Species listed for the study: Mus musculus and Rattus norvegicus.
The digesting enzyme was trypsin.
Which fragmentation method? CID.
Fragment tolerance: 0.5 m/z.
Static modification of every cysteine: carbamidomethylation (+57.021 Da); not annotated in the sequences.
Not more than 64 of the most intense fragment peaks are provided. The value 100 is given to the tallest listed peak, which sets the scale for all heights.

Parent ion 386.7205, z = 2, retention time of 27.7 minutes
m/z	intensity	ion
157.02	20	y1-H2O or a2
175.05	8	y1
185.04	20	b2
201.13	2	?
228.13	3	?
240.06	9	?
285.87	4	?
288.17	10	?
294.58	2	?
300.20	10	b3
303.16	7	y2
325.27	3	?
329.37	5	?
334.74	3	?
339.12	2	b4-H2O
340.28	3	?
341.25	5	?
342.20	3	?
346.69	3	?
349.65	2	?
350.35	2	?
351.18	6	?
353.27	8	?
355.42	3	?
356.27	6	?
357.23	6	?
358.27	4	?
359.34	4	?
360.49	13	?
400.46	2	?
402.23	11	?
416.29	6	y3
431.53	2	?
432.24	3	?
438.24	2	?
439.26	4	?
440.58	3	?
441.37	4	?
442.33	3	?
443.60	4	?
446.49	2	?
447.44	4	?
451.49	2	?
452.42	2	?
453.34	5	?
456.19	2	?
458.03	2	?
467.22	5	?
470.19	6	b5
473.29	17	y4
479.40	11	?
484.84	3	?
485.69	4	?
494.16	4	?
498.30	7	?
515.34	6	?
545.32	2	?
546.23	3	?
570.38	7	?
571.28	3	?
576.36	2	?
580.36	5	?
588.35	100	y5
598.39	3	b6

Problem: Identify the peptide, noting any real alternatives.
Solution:
  ALDGLQR (almost certain, 99%)

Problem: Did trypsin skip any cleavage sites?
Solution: None.